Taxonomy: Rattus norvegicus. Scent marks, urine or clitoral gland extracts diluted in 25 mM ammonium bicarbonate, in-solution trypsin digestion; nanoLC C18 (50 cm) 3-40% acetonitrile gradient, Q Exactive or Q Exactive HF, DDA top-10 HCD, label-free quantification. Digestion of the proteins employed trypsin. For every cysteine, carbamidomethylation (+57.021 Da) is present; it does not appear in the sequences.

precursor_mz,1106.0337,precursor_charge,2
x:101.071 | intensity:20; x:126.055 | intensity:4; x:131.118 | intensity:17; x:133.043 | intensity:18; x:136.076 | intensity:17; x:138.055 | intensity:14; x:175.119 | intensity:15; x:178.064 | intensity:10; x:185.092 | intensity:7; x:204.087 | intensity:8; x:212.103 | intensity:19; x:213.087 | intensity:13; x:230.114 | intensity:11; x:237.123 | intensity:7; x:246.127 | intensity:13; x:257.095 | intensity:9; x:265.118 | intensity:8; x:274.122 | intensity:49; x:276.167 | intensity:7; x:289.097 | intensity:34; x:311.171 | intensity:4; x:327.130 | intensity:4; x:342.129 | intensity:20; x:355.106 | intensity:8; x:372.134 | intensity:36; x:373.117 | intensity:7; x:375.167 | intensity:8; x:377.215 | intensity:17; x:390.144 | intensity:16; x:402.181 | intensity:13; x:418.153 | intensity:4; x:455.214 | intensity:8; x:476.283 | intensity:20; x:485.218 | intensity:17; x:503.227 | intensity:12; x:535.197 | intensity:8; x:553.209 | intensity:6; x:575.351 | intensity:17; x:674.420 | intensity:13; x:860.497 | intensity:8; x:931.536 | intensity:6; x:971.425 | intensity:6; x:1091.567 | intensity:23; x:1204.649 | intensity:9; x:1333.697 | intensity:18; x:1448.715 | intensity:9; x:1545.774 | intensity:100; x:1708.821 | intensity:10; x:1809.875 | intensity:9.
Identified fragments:
175.119,y1
276.167,y2
377.215,y3
476.283,y4
575.351,y5
674.420,y6
860.497,y7
931.536,y8
1091.567,y9
1204.649,y10
1333.697,y11
1448.715,y12
1545.774,y13
1708.821,y14
1809.875,y15
274.122,b2
402.181,b3
503.227,b4
485.218,b4-H2O
246.127,a2
185.092,PD-CO internal
212.103,QT-H2O internal
213.087,PD internal
230.114,QT internal
237.123,TY-CO internal
265.118,TY internal
289.097,CQ internal
342.129,PDE internal
372.134,CQT-H2O internal
390.144,CQT internal
418.153,CAW internal
455.214,PDEI internal
553.209,CQTY internal
101.071,immonium Q
133.043,immonium C(cam)
136.076,immonium Y
Peptide candidates:
1. ICQTYPDEICAWVVVTTR | almost certain, 99%
Mods: only the fixed ones
Formula: C97H151N25O30S2
Theoretical neutral mass: 2210.0500 Da
Precursor error: +1.3 ppm
Cleavages seen: 16 of 17
Observed mass: 2210.053 Da